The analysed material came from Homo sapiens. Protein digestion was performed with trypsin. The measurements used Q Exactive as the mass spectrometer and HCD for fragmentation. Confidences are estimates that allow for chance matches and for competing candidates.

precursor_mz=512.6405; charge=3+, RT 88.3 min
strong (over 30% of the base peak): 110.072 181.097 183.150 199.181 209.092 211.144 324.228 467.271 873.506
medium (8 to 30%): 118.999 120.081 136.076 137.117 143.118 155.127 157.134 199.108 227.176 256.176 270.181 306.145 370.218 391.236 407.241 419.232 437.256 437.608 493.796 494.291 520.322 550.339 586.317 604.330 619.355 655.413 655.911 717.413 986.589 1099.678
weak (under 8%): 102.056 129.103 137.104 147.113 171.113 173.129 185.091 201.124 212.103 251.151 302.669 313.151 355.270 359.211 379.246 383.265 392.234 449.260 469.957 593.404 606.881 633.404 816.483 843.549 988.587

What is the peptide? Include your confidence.
EPPLLLGVLHPNTK(+8) [confident, 99%]

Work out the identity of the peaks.
- int(PL-CO), 183.150
- b2-H2O, 209.092
- y4, 467.271
- int(PL), 211.144
- y8, 873.506
- int(PLL), 324.228
- int(LL-CO), 199.181
- immonium H, 110.072
- y9, 986.589
- y5, 604.330
- y9^2, 493.796
- a2, 199.108
- b3-H2O, 306.145
- y8^2, 437.256
- y6, 717.413
- y10, 1099.678
- int(LL), 227.176
- y5-H2O, 586.317
- y10^2, 550.339
- b4-H2O, 419.232
- y1, 155.127
- int(LG-CO), 143.118
- y12^2 iso1, 655.911
- int(LGV), 270.181
- y12^2, 655.413
- y1-H2O, 137.117
- y2, 256.176
- int(GVLH), 407.241
- y3, 370.218
- y11^2, 606.881
- a1, 102.056
- int(LG), 171.113
- y6^2, 359.211
- int(PLLLGV), 593.404
- y5^2, 302.669
- int(PNT), 313.151
- int(LH), 251.151
- y7, 816.483
- y4-H2O, 449.260
- int(LLGV), 383.265
- int(PN), 212.103

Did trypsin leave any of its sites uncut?
Missed sites: 0.

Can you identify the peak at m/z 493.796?
Peak at m/z 493.796, assigned y9^2: the last 9 residues (LGVLHPNTK), charge 2+.